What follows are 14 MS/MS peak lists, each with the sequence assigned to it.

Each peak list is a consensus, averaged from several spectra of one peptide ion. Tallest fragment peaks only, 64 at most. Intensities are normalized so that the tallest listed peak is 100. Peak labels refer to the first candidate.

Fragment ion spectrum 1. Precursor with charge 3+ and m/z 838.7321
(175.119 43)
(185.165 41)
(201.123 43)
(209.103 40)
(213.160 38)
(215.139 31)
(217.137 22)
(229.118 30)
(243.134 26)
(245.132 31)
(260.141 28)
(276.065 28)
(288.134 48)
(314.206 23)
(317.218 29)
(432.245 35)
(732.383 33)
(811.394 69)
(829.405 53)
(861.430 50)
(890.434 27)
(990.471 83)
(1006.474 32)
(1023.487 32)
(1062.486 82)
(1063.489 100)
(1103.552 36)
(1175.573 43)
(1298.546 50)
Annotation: 317.218 (y3 +AVK) | 432.245 (y4 +D) | 732.383 (y7 +NSV) | 861.430 (y8 +E) | 990.471 (y9 +E) | 1103.552 (y10 +L) | 1023.487 (b8) | 1298.546 (b10 +C(cam)D)
Proposed peptides:
1) N(deam)TLLHEQWC(cam)DLLEENSVDAVK	90%
Theoretical neutral mass: 2513.1744 Da
Explained intensity: 28%
Backbone bonds with an ion: 8 of 20
Taxon: Escherichia coli

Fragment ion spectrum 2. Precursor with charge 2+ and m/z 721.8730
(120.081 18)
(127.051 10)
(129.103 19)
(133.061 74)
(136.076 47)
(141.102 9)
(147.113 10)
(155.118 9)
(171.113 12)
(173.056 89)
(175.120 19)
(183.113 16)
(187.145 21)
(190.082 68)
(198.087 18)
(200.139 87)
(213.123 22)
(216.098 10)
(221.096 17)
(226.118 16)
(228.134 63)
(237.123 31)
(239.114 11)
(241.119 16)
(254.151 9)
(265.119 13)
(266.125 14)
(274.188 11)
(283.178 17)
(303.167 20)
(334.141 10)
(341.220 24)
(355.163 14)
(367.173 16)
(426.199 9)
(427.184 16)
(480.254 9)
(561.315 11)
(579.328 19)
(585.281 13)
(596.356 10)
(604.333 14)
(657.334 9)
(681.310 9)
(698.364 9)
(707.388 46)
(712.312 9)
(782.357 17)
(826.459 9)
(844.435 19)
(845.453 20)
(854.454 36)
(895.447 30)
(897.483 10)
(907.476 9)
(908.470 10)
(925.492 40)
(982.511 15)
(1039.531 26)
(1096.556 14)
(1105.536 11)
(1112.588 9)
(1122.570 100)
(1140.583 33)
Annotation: 133.061 (y1 +N) | 190.082 (y2 +G) | 303.167 (y3 +I) | 228.134 (b2 +NL) | 341.220 (b3 +I) | 579.328 (b5 +TH) | 707.388 (b6 +Q) | 854.454 (b7 +F) | 925.492 (b8 +A) | 982.511 (b9 +G) | 1039.531 (b10 +G) | 1140.583 (b11 +T) | 173.056 (y2-NH3) | 561.315 (b5-H2O) | 907.476 (b8-H2O) | 908.470 (b8-NH3) | 1122.570 (b11-H2O) | 200.139 (a2) | 826.459 (a7) | 897.483 (a8) | 1112.588 (a11) | 171.113 (IG internal) | 198.087 (GGT-H2O internal) | 216.098 (GGT internal) | 239.114 (TH internal) | 266.125 (HQ internal) | 367.173 (THQ internal) | 480.254 (ITHQ internal) | 120.081 (immonium F)
Proposed peptides:
1) NLITHQFAGGTIGN	99%
Theoretical neutral mass: 1441.7314 Da
Explained intensity: 63%
Backbone bonds with an ion: 11 of 13
Taxon: Escherichia coli

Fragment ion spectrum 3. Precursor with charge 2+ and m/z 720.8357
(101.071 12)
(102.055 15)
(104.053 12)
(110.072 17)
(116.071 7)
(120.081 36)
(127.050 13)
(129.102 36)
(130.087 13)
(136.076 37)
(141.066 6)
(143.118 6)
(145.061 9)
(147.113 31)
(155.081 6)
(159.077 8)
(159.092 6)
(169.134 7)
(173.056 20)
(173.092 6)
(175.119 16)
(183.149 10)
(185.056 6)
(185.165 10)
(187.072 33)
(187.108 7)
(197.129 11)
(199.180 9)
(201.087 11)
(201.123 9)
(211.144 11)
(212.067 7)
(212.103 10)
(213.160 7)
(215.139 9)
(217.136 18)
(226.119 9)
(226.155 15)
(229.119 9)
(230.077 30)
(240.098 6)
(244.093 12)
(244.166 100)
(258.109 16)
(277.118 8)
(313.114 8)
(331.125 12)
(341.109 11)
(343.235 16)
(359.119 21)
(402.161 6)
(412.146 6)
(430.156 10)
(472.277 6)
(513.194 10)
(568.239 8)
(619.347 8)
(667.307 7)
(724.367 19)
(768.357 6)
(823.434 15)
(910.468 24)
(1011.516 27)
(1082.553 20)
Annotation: 147.113 (y1 +K) | 244.166 (y2 +P) | 343.235 (y3 +V) | 472.277 (y4 +E) | 619.347 (y5 +F) | 823.434 (y7 +GF) | 910.468 (y8 +S) | 1011.516 (y9 +T) | 1082.553 (y10 +A) | 173.056 (b2 +N(deam)G) | 230.077 (b3 +G) | 359.119 (b4 +E) | 430.156 (b5 +A) | 129.102 (y1-H2O) | 130.087 (y1-NH3) | 226.155 (y2-H2O) | 212.067 (b3-H2O) | 341.109 (b4-H2O) | 412.146 (b5-H2O) | 513.194 (b6-H2O) | 145.061 (a2) | 331.125 (a4) | 402.161 (a5) | 155.081 (AT-H2O internal) | 159.077 (GE-CO internal) | 169.134 (VP-CO internal) | 173.092 (AT internal) | 187.072 (GE internal) | 197.129 (VP internal) | 201.087 (EA internal) | 201.123 (EV-CO internal) | 229.119 (EV internal) | 240.098 (GEA-H2O internal) | 244.093 (GGE internal) | 258.109 (GEA internal) | 277.118 (FE internal) | 102.055 (immonium E) | 120.081 (immonium F)
Proposed peptides:
1) N(deam)GGEATSGFFEVPK	99%
Theoretical neutral mass: 1439.6569 Da
Explained intensity: 69%
Backbone bonds with an ion: 11 of 13
Taxon: Escherichia coli

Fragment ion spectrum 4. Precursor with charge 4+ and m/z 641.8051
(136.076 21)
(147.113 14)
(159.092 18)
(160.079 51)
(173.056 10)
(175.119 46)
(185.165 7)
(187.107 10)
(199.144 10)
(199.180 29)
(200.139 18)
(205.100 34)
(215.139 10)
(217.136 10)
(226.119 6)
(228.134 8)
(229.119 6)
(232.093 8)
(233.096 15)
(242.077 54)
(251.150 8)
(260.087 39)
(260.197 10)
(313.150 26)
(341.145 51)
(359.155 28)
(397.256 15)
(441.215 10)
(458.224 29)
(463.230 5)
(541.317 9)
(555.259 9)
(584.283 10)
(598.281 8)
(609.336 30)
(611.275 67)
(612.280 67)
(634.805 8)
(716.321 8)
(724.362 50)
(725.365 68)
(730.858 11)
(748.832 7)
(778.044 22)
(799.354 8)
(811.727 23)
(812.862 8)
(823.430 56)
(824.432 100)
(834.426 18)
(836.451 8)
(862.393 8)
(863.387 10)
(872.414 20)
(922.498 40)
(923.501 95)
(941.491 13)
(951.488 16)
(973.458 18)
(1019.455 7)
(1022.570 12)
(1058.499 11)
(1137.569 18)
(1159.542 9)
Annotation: 147.113 (y1 +K) | 260.197 (y2 +L) | 397.256 (y3 +H) | 609.336 (y5 +PD) | 951.488 (y8 +DQV) | 1137.569 (y9 +W) | 730.858 (y11++ +WH) | 778.044 (y19+++) | 811.727 (y20+++ +T) | 233.096 (b2 +MT) | 205.100 (a2) | 159.092 (immonium W)
Proposed peptides:
1) MTGVTVDREDWHWDQVPDHLK	99%
Theoretical neutral mass: 2563.1914 Da
Explained intensity: 15%
Backbone bonds with an ion: 9 of 20
Taxon: Escherichia coli

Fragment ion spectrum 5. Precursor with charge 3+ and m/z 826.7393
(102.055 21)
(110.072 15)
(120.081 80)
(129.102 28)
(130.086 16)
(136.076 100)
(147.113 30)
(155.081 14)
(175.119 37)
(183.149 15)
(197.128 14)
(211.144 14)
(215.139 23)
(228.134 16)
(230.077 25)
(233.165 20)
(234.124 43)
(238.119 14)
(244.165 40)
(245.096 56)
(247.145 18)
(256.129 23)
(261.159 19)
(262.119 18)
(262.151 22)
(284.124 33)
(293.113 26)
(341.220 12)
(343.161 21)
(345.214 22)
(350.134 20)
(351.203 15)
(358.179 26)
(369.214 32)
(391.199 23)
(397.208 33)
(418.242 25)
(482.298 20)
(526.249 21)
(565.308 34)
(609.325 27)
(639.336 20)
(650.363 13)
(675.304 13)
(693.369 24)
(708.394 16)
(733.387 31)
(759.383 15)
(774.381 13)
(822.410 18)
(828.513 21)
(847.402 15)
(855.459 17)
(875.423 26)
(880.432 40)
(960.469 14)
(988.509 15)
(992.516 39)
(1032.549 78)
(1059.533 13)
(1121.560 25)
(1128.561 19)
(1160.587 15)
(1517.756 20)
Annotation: 147.113 (y1 +K) | 244.165 (y2 +P) | 345.214 (y3 +T) | 609.325 (y5 +YT) | 708.394 (y6 +V) | 855.459 (y7 +F) | 1128.561 (y10 +SDA) | 230.077 (b2 +ND) | 343.161 (b3 +L) | 129.102 (y1-H2O) | 130.086 (y1-NH3) | 1059.533 (y20-H2O++) | 238.119 (SPA-H2O internal) | 256.129 (SPA internal) | 397.208 (PLGE internal) | 639.336 (PLGELE internal) | 102.055 (immonium E) | 120.081 (immonium F) | 136.076 (immonium Y)
Proposed peptides:
1) NDLNSPAPLGELESDAFVYTTPK	90%
Theoretical neutral mass: 2477.1962 Da
Explained intensity: 35%
Backbone bonds with an ion: 9 of 22
Taxon: Escherichia coli

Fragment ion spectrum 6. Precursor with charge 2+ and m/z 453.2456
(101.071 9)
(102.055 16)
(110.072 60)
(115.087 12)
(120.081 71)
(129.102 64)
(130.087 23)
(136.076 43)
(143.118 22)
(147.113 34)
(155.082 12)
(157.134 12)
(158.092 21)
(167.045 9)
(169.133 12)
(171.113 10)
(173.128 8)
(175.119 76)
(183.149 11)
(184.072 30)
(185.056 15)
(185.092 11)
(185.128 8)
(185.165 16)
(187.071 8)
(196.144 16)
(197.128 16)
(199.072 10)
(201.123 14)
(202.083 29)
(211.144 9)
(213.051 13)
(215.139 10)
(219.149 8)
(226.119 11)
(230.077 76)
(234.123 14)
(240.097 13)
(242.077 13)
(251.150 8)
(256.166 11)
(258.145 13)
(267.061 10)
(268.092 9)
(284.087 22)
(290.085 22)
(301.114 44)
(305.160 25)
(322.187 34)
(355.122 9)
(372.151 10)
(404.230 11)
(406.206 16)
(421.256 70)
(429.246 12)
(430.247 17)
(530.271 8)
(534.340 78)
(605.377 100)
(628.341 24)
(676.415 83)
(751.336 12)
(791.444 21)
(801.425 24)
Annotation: 175.119 (y1 +R) | 322.187 (y2 +F) | 421.256 (y3 +V) | 534.340 (y4 +I) | 605.377 (y5 +A) | 676.415 (y6 +A) | 791.444 (y7 +D) | 230.077 (b2 +ND) | 301.114 (b3 +A) | 372.151 (b4 +A) | 158.092 (y1-NH3) | 305.160 (y2-NH3) | 404.230 (y3-NH3) | 213.051 (b2-NH3) | 284.087 (b3-NH3) | 355.122 (b4-NH3) | 202.083 (a2) | 157.134 (AI-CO internal) | 185.128 (AI internal) | 187.071 (DA internal) | 256.166 (AAI internal) | 120.081 (immonium F)
Proposed peptides:
1) NDAAIVFR	99%
Theoretical neutral mass: 904.4767 Da
Explained intensity: 53%
Backbone bonds with an ion: 7 of 7
Taxon: Escherichia coli

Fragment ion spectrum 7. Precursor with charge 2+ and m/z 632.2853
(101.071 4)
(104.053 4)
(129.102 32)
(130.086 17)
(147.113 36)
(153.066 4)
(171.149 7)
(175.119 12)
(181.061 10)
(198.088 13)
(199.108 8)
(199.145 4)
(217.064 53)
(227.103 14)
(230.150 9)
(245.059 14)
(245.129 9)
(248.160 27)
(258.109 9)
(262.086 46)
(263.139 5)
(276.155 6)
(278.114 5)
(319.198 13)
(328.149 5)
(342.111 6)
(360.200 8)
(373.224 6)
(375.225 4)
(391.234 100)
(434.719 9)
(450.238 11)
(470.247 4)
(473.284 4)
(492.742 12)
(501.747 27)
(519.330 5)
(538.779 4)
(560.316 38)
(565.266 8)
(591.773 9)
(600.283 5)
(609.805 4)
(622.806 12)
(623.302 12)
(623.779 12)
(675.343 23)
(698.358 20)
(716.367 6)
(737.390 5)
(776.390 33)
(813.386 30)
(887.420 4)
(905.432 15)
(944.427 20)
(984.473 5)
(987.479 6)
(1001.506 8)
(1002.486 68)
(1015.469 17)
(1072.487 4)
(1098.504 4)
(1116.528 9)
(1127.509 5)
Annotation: 175.119 (y1 +R) | 360.200 (y3 +AN) | 473.284 (y4 +I) | 560.316 (y5 +S) | 675.343 (y6 +N(deam)) | 776.390 (y7 +T) | 905.432 (y8 +E) | 1002.486 (y9 +P) | 501.747 (y9++) | 1116.528 (y10 +N) | 262.086 (b2 +M(ox)N) | 887.420 (y8-H2O) | 984.473 (y9-H2O) | 492.742 (y9-H2O++) | 198.088 (b2-CH4SO) | 245.059 (b2-NH3) | 342.111 (b3-NH3) | 600.283 (precursor-CH4SO++) | 623.779 (precursor-NH3++) | 328.149 (PET internal) | 104.053 (immonium M)
Proposed peptides:
1) M(ox)NPETN(deam)SIANR	99%
Theoretical neutral mass: 1262.5561 Da
Explained intensity: 38%
Backbone bonds with an ion: 9 of 10
Taxon: Escherichia coli

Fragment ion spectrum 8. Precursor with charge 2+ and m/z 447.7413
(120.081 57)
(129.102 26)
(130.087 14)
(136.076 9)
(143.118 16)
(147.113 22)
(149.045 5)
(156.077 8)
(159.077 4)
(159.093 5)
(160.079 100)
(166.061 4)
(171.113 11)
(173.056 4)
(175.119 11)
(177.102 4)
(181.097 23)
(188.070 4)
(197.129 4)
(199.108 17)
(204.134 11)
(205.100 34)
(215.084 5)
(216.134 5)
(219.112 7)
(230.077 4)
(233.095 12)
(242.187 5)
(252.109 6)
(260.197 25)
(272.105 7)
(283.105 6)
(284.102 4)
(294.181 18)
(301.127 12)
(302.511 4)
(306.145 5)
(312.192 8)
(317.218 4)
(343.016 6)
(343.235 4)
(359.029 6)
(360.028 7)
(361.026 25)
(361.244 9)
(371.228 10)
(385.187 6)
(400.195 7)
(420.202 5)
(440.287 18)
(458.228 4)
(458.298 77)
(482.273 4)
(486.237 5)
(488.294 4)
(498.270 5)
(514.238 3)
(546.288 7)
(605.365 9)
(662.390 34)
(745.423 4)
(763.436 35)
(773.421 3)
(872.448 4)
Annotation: 147.113 (y1 +K) | 260.197 (y2 +L) | 361.244 (y3 +T) | 458.298 (y4 +P) | 605.365 (y5 +F) | 662.390 (y6 +G) | 763.436 (y7 +T) | 233.095 (b2 +MT) | 129.102 (y1-H2O) | 130.087 (y1-NH3) | 242.187 (y2-H2O) | 343.235 (y3-H2O) | 440.287 (y4-H2O) | 294.181 (y5-H2O++) | 745.423 (y7-H2O) | 215.084 (b2-H2O) | 272.105 (b3-H2O) | 205.100 (a2) | 159.077 (TG internal) | 171.113 (PT-CO internal) | 181.097 (PT-H2O internal) | 199.108 (PT internal) | 306.145 (TGF internal) | 312.192 (PTL internal) | 120.081 (immonium F)
Proposed peptides:
1) MTGFPTLK	99%
Theoretical neutral mass: 893.4681 Da
Explained intensity: 58%
Backbone bonds with an ion: 7 of 7
Taxon: Escherichia coli

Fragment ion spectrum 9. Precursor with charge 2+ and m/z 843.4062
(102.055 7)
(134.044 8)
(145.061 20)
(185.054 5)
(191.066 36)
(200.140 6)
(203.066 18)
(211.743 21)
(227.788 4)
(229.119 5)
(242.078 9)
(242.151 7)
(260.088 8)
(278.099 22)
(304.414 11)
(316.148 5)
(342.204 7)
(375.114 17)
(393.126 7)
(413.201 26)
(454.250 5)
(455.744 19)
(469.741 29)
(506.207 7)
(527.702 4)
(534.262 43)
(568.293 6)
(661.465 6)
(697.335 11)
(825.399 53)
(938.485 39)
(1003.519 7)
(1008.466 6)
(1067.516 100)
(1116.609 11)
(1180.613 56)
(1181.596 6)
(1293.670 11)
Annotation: 134.044 (y1 +D) | 191.066 (y2 +G) | 278.099 (y3 +S) | 393.126 (y4 +D) | 506.207 (y5 +I) | 568.293 (b5) | 697.335 (b6 +E) | 825.399 (b7 +Q) | 413.201 (b7++) | 938.485 (b8 +I) | 469.741 (b8++) | 1067.516 (b9 +E) | 534.262 (b9++) | 1180.613 (b10 +L) | 1293.670 (b11 +I) | 260.088 (y3-H2O) | 375.114 (y4-H2O) | 1003.519 (b9-CH4SO) | 1116.609 (b10-CH4SO) | 145.061 (SG internal) | 185.054 (DS-H2O internal) | 203.066 (DS internal) | 229.119 (ID internal) | 242.151 (QI internal) | 316.148 (IDS internal) | 342.204 (LID internal) | 102.055 (immonium E) | 1181.596 (b10 isotope)
Proposed peptides:
1) M(ox)VLHAEQIELIDSGD	99%
Theoretical neutral mass: 1684.7978 Da
Explained intensity: 87%
Backbone bonds with an ion: 10 of 14
Taxon: Escherichia coli

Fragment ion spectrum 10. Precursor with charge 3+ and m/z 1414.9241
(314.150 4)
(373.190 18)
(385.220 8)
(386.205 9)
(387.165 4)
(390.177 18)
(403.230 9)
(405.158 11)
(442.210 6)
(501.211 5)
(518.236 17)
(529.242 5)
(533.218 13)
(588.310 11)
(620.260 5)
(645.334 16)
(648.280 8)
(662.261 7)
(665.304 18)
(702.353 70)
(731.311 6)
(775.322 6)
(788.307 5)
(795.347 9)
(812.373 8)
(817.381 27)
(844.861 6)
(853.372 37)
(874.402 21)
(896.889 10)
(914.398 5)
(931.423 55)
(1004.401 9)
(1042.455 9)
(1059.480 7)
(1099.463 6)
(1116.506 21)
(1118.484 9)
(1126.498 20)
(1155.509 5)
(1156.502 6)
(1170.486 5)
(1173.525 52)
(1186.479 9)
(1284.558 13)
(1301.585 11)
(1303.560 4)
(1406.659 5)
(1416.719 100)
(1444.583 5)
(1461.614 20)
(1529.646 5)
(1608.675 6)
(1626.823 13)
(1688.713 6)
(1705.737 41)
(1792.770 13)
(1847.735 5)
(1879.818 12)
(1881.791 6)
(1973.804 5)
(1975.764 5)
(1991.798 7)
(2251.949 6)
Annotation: 403.230 (y3 +QQK) | 588.310 (y5 +GQ) | 645.334 (y6 +G) | 702.353 (y7 +G) | 817.381 (y8 +N(deam)) | 874.402 (y9 +G) | 931.423 (y10 +G) | 1059.480 (y11 +Q) | 1116.506 (y12 +G) | 1173.525 (y13 +G) | 1301.585 (y14 +Q) | 1461.614 (y15 +C(cam)) | 731.311 (y15++) | 1608.675 (y16 +F) | 1705.737 (y17 +P) | 853.372 (y17++) | 1792.770 (y18 +S) | 896.889 (y18++) | 1126.498 (y22++) | 390.177 (b3 +NFQ) | 518.236 (b4 +Q) | 665.304 (b5 +F) | 812.373 (b6 +F) | 1186.479 (b10) | 1847.735 (b15) | 1991.798 (b17 +GS) | 385.220 (y3-H2O) | 386.205 (y3-NH3) | 914.398 (y10-NH3) | 1042.455 (y11-NH3) | 1156.502 (y13-NH3) | 1284.558 (y14-NH3) | 1444.583 (y15-NH3) | 1688.713 (y17-NH3) | 844.861 (y17-NH3++) | 501.211 (b4-NH3) | 648.280 (b5-NH3) | 795.347 (b6-NH3) | 314.150 (GQQ internal) | 373.190 (PFQ internal) | 405.158 (PFC(cam) internal) | 442.210 (GQQQ internal) | 533.218 (PFC(cam)Q internal) | 662.261 (PFC(cam)QE internal)
Proposed peptides:
1) NFQQFFGDDSPFC(cam)QEGSPFQSSPFC(cam)QGGQGGN(deam)GGGQQQK	99%
Theoretical neutral mass: 4241.7504 Da
Explained intensity: 76%
Backbone bonds with an ion: 22 of 38
Taxon: Escherichia coli

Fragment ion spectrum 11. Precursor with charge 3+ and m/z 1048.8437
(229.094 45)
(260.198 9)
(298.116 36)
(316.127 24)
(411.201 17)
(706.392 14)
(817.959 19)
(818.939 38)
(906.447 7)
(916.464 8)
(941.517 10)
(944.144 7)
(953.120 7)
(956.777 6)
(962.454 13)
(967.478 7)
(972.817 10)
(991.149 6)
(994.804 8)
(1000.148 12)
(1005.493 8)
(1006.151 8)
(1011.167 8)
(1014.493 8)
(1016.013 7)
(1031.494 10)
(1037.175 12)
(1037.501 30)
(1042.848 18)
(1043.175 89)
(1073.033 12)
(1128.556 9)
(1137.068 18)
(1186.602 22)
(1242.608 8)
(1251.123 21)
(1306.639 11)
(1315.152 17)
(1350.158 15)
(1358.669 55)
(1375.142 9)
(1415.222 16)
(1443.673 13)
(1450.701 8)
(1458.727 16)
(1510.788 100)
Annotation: 260.198 (y2 +LK) | 916.464 (y14++) | 1016.013 (y16++ +AQ) | 1073.033 (y17++ +N) | 1137.068 (y18++ +Q) | 1186.602 (y19++ +V) | 1251.123 (y20++ +E) | 1315.152 (y21++ +Q) | 1358.669 (y22++ +S) | 1415.222 (y23++ +L) | 1458.727 (y24++ +S) | 972.817 (y24+++) | 229.094 (b2 +NN) | 316.127 (b3 +S) | 1128.556 (y18-NH3++) | 1242.608 (y20-NH3++) | 1306.639 (y21-NH3++) | 1350.158 (y22-NH3++) | 298.116 (b3-H2O) | 411.201 (b4-H2O) | 1042.848 (precursor-H2O+++) | 1043.175 (precursor-NH3+++)
Proposed peptides:
1) NNSLSQEVQNAQHQREELERENNHLK	90%
Theoretical neutral mass: 3143.5093 Da
Explained intensity: 57%
Backbone bonds with an ion: 11 of 25
Taxon: Escherichia coli

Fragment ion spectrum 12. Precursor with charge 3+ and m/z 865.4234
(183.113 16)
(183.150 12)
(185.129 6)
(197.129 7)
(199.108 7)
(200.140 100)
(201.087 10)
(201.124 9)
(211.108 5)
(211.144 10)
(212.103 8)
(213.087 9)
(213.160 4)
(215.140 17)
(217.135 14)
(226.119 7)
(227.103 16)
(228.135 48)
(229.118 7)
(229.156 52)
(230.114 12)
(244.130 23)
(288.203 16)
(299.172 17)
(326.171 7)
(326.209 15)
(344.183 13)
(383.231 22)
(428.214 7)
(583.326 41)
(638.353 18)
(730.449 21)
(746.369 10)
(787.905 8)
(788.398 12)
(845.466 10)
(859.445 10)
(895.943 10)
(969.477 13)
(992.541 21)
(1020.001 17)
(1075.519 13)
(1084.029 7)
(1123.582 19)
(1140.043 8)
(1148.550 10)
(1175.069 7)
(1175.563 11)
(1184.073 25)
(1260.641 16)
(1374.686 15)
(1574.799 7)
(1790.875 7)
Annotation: 288.203 (y2 +LR) | 730.449 (y6) | 845.466 (y7 +D) | 992.541 (y8 +F) | 1123.582 (y9 +M) | 1260.641 (y10 +H) | 1374.686 (y11 +N) | 1574.799 (y13 +SL) | 787.905 (y13++) | 1790.875 (y15 +TD) | 895.943 (y15++) | 969.477 (y16++ +F) | 1020.001 (y17++ +T) | 1084.029 (y18++ +Q) | 1148.550 (y19++ +E) | 1184.073 (y20++ +A) | 228.135 (b2 +NI) | 299.172 (b3 +A) | 428.214 (b4 +E) | 1075.519 (y18-NH3++) | 1140.043 (y19-NH3++) | 1175.069 (y20-H2O++) | 1175.563 (y20-NH3++) | 211.108 (b2-NH3) | 200.140 (a2) | 183.113 (SL-H2O internal) | 185.129 (IA internal) | 201.087 (AE internal) | 201.124 (SL internal) | 212.103 (QT-H2O internal) | 230.114 (QT internal) | 788.398 (y13++ isotope)
Proposed peptides:
1) NIAEQTFTDSLNHMFDSLLELR	99%
Theoretical neutral mass: 2593.2483 Da
Explained intensity: 61%
Backbone bonds with an ion: 14 of 21
Taxon: Escherichia coli

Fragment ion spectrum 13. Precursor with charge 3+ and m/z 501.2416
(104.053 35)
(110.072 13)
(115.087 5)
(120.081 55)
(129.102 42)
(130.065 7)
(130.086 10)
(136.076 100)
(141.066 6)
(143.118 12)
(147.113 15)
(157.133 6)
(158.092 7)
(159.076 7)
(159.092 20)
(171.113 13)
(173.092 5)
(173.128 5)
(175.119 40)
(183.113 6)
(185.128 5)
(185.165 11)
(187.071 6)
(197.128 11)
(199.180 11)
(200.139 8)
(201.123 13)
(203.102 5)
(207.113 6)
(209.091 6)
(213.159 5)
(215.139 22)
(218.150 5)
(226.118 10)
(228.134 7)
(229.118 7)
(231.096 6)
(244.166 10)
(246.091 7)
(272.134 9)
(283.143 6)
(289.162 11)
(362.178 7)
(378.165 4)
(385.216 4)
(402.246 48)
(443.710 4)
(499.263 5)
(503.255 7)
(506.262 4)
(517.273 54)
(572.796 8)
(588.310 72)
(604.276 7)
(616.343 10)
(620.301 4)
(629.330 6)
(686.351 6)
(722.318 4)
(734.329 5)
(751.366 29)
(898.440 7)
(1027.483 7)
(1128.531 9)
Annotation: 175.119 (y1 +R) | 289.162 (y2 +N) | 402.246 (y3 +L) | 517.273 (y4 +D) | 588.310 (y5 +A) | 898.440 (y7 +FY) | 1027.483 (y8 +E) | 1128.531 (y9 +T) | 246.091 (b2 +MN) | 604.276 (b5 +KTE) | 158.092 (y1-NH3) | 272.134 (y2-NH3) | 385.216 (y3-NH3) | 499.263 (y4-H2O) | 620.301 (y10-NH3++) | 229.118 (b4-H2O++) | 751.366 (precursor++) | 159.076 (AD-CO internal) | 187.071 (AD internal) | 200.139 (LN-CO internal) | 203.102 (TE-CO internal) | 228.134 (LN internal) | 231.096 (TE internal) | 378.165 (TEF internal) | 506.262 (KTEF internal) | 104.053 (immonium M) | 120.081 (immonium F) | 136.076 (immonium Y)
Proposed peptides:
1) MNKTEFYADLNR	99%
Theoretical neutral mass: 1500.7031 Da
Explained intensity: 62%
Backbone bonds with an ion: 9 of 11
Taxon: Escherichia coli

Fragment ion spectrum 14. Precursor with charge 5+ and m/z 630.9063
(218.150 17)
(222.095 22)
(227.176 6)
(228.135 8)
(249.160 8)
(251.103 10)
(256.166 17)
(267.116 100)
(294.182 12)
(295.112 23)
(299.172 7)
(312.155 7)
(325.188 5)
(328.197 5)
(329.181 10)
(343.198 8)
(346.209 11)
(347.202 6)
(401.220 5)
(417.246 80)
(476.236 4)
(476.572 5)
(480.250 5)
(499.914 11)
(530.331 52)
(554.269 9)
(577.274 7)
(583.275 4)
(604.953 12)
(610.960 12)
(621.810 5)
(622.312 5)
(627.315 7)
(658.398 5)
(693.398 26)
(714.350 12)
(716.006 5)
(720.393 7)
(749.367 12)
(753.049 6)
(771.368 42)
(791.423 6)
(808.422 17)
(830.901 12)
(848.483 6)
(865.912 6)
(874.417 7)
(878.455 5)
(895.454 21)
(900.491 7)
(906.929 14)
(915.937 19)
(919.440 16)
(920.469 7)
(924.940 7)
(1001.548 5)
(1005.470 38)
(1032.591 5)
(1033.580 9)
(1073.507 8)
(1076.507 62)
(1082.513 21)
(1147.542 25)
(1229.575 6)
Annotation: 218.150 (y2 +AK) | 346.209 (y3 +Q) | 417.246 (y4 +A) | 530.331 (y5 +I) | 693.398 (y6 +Y) | 347.202 (y6++) | 808.422 (y7 +D) | 895.454 (y8 +S) | 920.469 (y25+++) | 295.112 (b2 +MY) | 1229.575 (b22++) | 328.197 (y3-H2O) | 329.181 (y3-NH3) | 267.116 (a2) | 627.315 (precursor-H2O^5) | 251.103 (YS internal) | 312.155 (PVD internal)
Proposed peptides:
1) MYPVDLHMHTVASTHAYSTLSDYIAQAK	90%
Theoretical neutral mass: 3149.4950 Da
Explained intensity: 43%
Backbone bonds with an ion: 9 of 27
Taxon: Escherichia coli

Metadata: Source species: Escherichia coli. Fragmentation was carried out by HCD.